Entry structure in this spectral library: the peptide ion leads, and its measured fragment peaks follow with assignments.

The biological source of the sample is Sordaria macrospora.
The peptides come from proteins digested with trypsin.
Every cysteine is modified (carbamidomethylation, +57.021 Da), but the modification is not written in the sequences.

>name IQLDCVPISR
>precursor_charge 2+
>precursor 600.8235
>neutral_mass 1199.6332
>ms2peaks
(84.044, 27) imm. Q-NH3
(84.081, 18)
(86.097, 794) imm. L/I
(101.071, 37) imm. Q
(102.055, 13)
(116.071, 27)
(120.081, 45)
(129.102, 34)
(130.086, 12)
(131.118, 253)
(143.081, 12)
(147.113, 13)
(157.097, 11)
(161.092, 14)
(171.076, 22)
(175.118, 63) y1
(183.150, 10)
(187.144, 208)
(189.087, 13)
(197.129, 22) int(VP)
(201.124, 83) int(IS)
(208.096, 45)
(214.155, 72) a2
(215.138, 28)
(225.123, 200) b2-NH3
(226.155, 24)
(229.118, 47) int(LD)
(242.150, 587) b2
(245.125, 11) y2-NH3
(258.108, 14)
(260.106, 11) int(CV)
(262.151, 34) y2
(294.180, 12)
(301.782, 14)
(330.166, 12)
(340.152, 11)
(355.234, 33) b3
(357.177, 31) int(QLD)
(376.149, 26)
(389.147, 28) int(LDC)
(397.209, 13)
(409.169, 21)
(420.215, 11)
(439.232, 16)
(455.261, 57) y4-NH3
(472.287, 486) y4
(488.218, 12) int(LDCV)
(508.240, 26)
(519.248, 17)
(535.276, 119) y9-H2O++
(571.355, 102) y5
(576.288, 15)
(579.313, 16)
(731.386, 355) y6
(742.378, 13)
(824.397, 18)
(839.425, 57)
(846.411, 481) y7
(959.499, 1000) y8
(960.487, 38)
(1036.475, 116)
(1070.539, 81) y9-NH3
(1087.547, 36) y9
(1123.497, 42)
$$$$
Posterior probability: 99%

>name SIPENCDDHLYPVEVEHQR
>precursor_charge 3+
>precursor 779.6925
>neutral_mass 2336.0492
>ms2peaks
(169.133, 36) int(PV-CO)
(173.128, 468) a2
(175.119, 34) y1
(197.129, 20) int(PV)
(199.108, 39) int(PE-CO)
(201.124, 69) b2
(227.101, 49) int(PE)
(301.791, 26)
(303.177, 32) y2
(326.171, 27) int(PVE)
(426.139, 12)
(435.149, 13)
(440.238, 72) y3
(491.690, 19)
(569.276, 50) y4
(616.201, 39) int(PENCD)
(668.349, 76) y5
(669.379, 26)
(712.977, 13)
(713.319, 58)
(723.339, 13)
(731.231, 83) int(PENCDD)
(747.336, 18)
(755.279, 13)
(797.387, 149) y6
(840.291, 54)
(851.257, 11)
(868.289, 324)
(896.457, 91) y7
(918.344, 44)
(953.369, 60)
(956.427, 58)
(957.477, 20)
(975.483, 16) y8-H2O
(981.371, 283)
(993.508, 1000) y8
(1020.945, 33)
(1048.405, 10)
(1060.452, 25) y17-NH3++
(1068.966, 53) y17++
(1069.473, 220)
(1116.435, 60)
(1127.427, 14)
(1131.546, 12)
(1144.433, 238)
(1156.574, 264) y9
(1269.661, 47) y10
(1270.644, 33)
(1347.611, 10)
(1348.606, 47)
(1406.705, 11) y11
(1407.692, 40)
(1522.738, 11)
(2140.854, 12)
(2258.973, 12)
$$$$
Posterior probability: 99%